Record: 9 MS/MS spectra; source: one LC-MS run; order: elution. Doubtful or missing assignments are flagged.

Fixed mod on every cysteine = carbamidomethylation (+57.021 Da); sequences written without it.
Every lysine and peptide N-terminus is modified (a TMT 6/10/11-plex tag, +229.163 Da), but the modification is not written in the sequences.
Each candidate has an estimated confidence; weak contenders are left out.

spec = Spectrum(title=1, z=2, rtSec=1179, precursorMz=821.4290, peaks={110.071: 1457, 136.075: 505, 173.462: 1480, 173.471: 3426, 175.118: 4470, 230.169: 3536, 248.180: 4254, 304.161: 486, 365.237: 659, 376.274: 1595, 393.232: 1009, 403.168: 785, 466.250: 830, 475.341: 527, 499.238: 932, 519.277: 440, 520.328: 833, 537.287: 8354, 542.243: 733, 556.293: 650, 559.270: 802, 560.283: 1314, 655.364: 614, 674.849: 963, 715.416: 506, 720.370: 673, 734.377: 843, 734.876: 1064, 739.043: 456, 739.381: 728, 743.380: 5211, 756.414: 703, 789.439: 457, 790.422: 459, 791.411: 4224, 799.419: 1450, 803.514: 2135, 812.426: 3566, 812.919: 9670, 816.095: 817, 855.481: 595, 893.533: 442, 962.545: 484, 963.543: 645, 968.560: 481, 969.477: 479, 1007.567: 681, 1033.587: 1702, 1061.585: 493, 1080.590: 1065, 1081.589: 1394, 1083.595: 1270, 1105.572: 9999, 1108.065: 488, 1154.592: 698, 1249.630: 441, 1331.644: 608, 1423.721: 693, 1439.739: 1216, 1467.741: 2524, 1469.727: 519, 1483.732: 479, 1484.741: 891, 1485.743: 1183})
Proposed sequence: YYVTVIDAPGHR with a sodium ion in place of a proton (+21.982 Da); the site is not settled
Estimated confidence: fairly high
Ions assigned:
1105.572  b7
812.919  precursor-NH3(2+)
537.287  y5
175.118  y1
812.426  precursor-H2O(2+)
230.169  tag ion
1467.741  b11
110.071  imm(H)
1439.739  a11
734.876  b11(2+) isotope
393.232  b1
734.377  b11(2+)
466.250  y4
756.414  b4
365.237  a1
556.293  b2
655.364  b3
855.481  b5
136.075  imm(Y)
968.560  b6
969.477  y9-H2O
1249.630  y11

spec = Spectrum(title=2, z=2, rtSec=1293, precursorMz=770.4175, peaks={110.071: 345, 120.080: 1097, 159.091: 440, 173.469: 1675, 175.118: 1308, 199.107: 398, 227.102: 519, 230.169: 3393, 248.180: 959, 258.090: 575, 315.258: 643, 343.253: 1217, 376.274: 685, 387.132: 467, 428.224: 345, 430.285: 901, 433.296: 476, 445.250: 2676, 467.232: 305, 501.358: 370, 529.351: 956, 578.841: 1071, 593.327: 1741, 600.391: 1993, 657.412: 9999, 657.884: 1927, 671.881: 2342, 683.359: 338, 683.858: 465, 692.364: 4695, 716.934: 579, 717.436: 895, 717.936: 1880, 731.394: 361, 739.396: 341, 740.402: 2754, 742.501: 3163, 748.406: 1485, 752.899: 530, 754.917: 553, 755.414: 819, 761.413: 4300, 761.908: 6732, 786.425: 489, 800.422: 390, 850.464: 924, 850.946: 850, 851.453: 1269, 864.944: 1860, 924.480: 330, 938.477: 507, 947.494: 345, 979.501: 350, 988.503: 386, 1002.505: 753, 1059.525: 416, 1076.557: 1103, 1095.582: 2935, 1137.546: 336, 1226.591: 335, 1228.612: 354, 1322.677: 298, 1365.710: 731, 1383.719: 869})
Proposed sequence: ISVAGITSDNVGR with a sodium ion in place of a proton (+21.982 Da); the site is not settled
Estimated confidence: fairly high
Ions assigned:
657.412  b5
761.908  precursor-NH3(2+)
761.413  precursor-H2O(2+)
230.169  tag ion
1095.582  b9
445.250  y4
600.391  b4
175.118  y1
343.253  b1
529.351  b3
430.285  b2
1365.710  b12
315.258  a1
501.358  a3
428.224  y4-NH3

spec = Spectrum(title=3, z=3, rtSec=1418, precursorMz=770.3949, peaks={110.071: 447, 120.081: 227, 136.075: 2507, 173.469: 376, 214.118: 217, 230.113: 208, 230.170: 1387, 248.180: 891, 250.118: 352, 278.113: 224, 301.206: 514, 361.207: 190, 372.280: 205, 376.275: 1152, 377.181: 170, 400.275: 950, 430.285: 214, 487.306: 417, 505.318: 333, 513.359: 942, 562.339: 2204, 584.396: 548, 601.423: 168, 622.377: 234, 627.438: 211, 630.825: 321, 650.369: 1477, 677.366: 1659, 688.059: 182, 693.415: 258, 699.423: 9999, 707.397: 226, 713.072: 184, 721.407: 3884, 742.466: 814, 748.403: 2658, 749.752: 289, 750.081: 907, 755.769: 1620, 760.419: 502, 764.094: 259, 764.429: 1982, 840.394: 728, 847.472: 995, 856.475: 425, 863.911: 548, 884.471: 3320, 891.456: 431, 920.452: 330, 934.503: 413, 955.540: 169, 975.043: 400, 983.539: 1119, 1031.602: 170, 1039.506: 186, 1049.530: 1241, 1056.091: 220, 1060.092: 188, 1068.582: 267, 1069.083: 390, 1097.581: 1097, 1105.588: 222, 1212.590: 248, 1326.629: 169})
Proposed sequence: SLGYAYVNYN[Deamidated]SVADGEK
Estimated confidence: high
Ions assigned:
721.407  b5
884.471  b6
748.403  y5
136.075  imm(Y)
562.339  y3
677.366  y4
650.369  b4
230.170  tag ion
1049.530  y8
376.275  y1
983.539  b7
1097.581  b8
847.472  y6
856.475  a6
487.306  b3
934.503  y7
250.118  int NY-CO
505.318  y2
693.415  a5
1212.590  y9
622.377  a4
278.113  int NY
214.118  int VN
430.285  b2
377.181  int YVN
955.540  a7
1326.629  y10

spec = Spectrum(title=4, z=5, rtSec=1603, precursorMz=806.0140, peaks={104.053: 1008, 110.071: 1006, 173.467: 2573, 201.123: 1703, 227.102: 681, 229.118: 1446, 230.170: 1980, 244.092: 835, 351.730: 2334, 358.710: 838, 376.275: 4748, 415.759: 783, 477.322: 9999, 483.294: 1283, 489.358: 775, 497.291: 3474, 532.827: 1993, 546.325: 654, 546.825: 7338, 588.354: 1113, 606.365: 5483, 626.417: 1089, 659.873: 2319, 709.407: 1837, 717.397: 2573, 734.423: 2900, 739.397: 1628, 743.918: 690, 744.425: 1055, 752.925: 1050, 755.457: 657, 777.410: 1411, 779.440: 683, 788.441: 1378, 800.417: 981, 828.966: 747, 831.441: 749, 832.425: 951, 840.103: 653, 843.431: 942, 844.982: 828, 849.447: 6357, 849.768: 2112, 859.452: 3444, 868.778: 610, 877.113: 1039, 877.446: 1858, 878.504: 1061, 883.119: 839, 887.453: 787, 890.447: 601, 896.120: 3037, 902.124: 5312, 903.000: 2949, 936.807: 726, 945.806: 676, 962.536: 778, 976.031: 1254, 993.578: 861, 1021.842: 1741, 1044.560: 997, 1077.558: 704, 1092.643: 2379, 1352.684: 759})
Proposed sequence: KDQYVPEVSALDFHQNSETGMLDIDQETK with an M+1 precursor
Estimated confidence: high
Ions assigned:
477.322  y2
546.825  b5(2+)
849.447  y5
606.365  y3
902.124  b20(3+)
376.275  y1
497.291  b4(2+)
734.423  y4
717.397  y4-NH3
1092.643  b5
351.730  b2(2+)
659.873  b7(2+)
230.170  tag ion
709.407  b8(2+)
1021.842  b23(3+)
201.123  int EV-CO
739.397  b15(3+)
229.118  int EV
777.410  b16(3+)
788.441  b10(2+)
976.031  b13(2+)
588.354  y3-H2O
744.425  b9-H2O(2+) isotope
752.925  b9(2+)
104.053  imm(M)
110.071  imm(H)
1044.560  b14(2+)
832.425  y5-NH3
993.578  b4
883.119  b19(3+)
358.710  y4-H2O(2+)
244.092  int DQ
844.982  b11(2+)
415.759  b3(2+)
962.536  y6
1352.684  b20(2+)
831.441  y5-H2O
1077.558  y7
743.918  b9-H2O(2+)
779.440  b10-H2O(2+)
227.102  int PE
945.806  b21(3+)

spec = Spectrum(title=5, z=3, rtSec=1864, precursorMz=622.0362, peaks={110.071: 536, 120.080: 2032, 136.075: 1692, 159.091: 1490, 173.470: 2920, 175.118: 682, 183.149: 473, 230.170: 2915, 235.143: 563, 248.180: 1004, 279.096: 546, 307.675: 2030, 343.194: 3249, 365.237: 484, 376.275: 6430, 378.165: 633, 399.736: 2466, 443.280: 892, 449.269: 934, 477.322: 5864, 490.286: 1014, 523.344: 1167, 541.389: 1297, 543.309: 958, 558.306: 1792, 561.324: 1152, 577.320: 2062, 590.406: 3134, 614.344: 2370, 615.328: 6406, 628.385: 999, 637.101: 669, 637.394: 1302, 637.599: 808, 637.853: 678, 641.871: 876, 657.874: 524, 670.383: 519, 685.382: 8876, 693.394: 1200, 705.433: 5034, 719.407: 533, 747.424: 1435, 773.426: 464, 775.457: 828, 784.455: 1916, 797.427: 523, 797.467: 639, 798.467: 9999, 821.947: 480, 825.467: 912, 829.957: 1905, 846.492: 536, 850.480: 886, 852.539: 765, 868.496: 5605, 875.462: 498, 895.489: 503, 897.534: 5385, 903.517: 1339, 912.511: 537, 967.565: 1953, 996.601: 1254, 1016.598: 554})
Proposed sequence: NAQAALVVYDLTK
Estimated confidence: high
Ions assigned:
798.467  b6
685.382  b5
376.275  y1
477.322  y2
868.496  y5
897.534  b7
705.433  y4
590.406  y3
230.170  tag ion
614.344  b4
967.565  y6
136.075  imm(Y)
996.601  b8
543.309  b3
850.480  y5-H2O
378.165  int VYD
279.096  int YD

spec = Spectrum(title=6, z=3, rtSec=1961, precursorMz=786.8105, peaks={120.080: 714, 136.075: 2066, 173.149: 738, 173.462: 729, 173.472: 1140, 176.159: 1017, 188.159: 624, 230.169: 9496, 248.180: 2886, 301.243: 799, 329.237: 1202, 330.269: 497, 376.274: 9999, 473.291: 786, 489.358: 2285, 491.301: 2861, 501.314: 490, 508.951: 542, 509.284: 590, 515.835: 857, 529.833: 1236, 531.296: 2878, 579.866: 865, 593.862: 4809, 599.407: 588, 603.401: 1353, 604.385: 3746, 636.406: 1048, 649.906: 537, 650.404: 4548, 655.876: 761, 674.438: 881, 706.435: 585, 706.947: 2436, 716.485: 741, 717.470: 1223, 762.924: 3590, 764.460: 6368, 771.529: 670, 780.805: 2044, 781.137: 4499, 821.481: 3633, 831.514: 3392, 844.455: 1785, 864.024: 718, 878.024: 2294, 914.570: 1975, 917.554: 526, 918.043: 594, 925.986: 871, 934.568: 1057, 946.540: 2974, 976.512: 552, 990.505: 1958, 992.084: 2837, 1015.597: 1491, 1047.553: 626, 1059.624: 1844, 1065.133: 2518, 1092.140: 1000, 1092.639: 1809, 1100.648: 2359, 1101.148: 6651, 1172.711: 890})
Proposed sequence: unknown

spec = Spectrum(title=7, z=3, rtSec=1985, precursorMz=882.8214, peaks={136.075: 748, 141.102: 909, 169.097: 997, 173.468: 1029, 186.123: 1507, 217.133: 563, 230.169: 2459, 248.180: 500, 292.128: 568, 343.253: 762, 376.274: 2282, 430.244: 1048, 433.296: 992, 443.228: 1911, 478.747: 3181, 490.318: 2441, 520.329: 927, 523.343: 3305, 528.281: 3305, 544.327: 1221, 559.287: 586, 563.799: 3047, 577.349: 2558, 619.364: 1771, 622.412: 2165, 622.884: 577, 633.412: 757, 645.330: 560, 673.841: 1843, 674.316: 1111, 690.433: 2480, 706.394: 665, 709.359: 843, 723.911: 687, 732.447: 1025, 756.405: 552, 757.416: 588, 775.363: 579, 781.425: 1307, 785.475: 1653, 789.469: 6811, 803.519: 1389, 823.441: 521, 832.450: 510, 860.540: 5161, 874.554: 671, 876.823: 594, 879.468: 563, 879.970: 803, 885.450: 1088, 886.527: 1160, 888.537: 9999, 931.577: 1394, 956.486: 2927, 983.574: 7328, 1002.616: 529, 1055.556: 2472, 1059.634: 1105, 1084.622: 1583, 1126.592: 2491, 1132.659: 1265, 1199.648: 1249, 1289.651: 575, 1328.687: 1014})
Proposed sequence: no reliable match

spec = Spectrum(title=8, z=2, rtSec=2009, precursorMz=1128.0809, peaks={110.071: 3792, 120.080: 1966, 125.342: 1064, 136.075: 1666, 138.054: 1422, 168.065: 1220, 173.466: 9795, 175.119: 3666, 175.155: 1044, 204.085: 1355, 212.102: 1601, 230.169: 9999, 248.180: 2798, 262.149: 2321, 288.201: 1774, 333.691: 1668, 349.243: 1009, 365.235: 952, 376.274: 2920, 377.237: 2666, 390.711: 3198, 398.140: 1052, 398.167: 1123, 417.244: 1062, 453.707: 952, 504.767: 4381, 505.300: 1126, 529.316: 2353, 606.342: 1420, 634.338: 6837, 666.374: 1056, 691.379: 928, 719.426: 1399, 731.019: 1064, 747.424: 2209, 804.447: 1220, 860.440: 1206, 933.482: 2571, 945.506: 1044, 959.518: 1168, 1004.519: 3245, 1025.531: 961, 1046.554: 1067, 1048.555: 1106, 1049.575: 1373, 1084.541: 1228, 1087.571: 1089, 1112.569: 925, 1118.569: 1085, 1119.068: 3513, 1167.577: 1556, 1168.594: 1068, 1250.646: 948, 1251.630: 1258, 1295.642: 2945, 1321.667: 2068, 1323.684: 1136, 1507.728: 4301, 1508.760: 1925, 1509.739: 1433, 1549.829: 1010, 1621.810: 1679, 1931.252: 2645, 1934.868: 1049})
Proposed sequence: FQEIGEAYQVLSNEELR with an M+1 precursor
Estimated confidence: high
Ions assigned:
230.169  tag ion
634.338  b3
1507.728  y13
175.119  y1
1119.068  precursor-NH3(2+)
1004.519  b7
1295.642  b9
377.237  b1
933.482  b6
747.424  b4
1321.667  y11
120.080  imm(F)
288.201  y2
136.075  imm(Y)
1167.577  b8
606.342  a3
719.426  a4
804.447  b5
860.440  y7
959.518  y8
505.300  b2
1087.571  y9
1118.569  precursor-H2O(2+)
417.244  y3
349.243  a1
1250.646  y10

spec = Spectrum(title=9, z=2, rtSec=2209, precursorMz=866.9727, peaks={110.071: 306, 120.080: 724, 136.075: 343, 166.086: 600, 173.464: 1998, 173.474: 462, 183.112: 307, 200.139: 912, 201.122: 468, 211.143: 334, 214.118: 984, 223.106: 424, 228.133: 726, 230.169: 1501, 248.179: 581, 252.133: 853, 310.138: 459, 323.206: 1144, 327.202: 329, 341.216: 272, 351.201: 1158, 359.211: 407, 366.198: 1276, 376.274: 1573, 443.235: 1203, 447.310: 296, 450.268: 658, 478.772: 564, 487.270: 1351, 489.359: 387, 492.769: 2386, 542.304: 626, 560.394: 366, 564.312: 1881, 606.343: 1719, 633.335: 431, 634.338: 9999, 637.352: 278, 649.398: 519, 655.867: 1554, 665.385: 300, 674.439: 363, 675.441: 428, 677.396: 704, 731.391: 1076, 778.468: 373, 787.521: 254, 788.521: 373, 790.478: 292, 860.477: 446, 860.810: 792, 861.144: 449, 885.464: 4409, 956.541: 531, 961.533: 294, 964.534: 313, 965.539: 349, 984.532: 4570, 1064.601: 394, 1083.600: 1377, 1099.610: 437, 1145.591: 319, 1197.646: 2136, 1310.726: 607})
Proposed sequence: EAGFPPGVVNIISGF
Estimated confidence: high
Ions assigned:
634.338  b4
984.532  b8
885.464  b7
1197.646  b10
564.312  int PPGVVN
606.343  a4
230.169  tag ion
1083.600  b9
487.270  b3
351.201  int PPGV
731.391  b5
214.118  int VN
200.139  int NI-CO
252.133  int PPG
228.133  int NI
120.080  imm(F)
450.268  int PPGVV
1310.726  b11
166.086  y1
956.541  a8
201.122  int IS
310.138  y3
1099.610  y11
223.106  y2
359.211  b1
327.202  int VNI
183.112  int IS-H2O
341.216  int NII

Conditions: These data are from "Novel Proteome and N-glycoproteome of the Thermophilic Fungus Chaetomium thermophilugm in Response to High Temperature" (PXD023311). The sample was prepared from Thermochaetoides thermophila. Experimental condition: strain: CGMCC 3.17990; material: mycelium; medium: CCM medium; time: 3 days growth; temperature: 30, 50 and 55 °C mixed in one TMT set; fraction: 12. The protein sample was treated with trypsin for digestion. Instrument = Q Exactive Plus; fragmentation = HCD.